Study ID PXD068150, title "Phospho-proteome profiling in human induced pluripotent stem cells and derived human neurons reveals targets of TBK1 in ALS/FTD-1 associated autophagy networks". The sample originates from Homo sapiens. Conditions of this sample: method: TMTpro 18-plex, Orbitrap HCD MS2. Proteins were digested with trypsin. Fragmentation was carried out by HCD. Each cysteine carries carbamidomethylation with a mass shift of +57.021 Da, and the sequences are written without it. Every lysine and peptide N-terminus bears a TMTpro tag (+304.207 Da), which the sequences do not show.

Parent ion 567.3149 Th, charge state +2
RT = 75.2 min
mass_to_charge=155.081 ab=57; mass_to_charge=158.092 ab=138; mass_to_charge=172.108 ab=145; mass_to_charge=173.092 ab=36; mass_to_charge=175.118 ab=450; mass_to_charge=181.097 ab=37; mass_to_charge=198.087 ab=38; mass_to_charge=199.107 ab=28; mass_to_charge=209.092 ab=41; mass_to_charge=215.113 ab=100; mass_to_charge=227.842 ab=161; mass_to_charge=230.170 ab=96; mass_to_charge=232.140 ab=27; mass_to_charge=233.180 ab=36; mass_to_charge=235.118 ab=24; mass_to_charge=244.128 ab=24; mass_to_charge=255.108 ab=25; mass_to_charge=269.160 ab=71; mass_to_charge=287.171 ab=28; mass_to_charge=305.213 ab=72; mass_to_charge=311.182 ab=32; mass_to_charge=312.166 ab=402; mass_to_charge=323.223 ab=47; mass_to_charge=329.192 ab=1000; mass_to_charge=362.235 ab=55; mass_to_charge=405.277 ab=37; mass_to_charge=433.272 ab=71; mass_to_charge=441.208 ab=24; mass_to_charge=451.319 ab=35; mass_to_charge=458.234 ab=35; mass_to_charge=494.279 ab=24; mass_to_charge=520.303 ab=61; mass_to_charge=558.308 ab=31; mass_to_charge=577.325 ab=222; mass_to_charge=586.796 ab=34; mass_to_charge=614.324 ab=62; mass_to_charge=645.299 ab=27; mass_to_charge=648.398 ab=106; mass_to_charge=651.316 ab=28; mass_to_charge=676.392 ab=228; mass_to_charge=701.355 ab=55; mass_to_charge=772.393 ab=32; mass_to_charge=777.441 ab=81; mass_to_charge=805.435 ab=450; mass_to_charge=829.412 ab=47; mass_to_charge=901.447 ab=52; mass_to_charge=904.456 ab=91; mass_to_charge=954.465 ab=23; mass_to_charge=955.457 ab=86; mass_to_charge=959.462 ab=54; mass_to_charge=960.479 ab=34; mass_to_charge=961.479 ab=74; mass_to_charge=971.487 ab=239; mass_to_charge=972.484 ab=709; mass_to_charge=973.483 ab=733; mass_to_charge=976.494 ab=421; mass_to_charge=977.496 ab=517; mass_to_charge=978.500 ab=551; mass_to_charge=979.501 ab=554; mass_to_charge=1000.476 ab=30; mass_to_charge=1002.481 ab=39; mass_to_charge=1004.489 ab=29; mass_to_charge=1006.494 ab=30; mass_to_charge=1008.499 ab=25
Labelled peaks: y1-NH3 at 158.092, y1 at 175.118, y2-NH3 at 215.113, y2 at 232.140, int(SGV) at 244.128, cleaved tag at 305.213, y3-H2O at 311.182, y3-NH3 at 312.166, y3 at 329.192, b1 at 362.235, a2 at 405.277, b2 at 433.272, y4-NH3 at 441.208, y4 at 458.234, b3 at 520.303, precursor-H2O(2+) at 558.308, b4 at 577.325, y6 at 614.324, a5 at 648.398, b5 at 676.392, y7 at 701.355, y8 at 772.393, a6 at 777.441, b6 at 805.435
Rank 1: GASGVEPGR (prob. 99%)
Modified residues: only the fixed ones; Mass error: -0.8 ppm; Share of listed intensity explained: 41%; Backbone bonds with an ion: 8 of 8; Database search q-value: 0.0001; Organism: Homo sapiens; Order taken from the database: none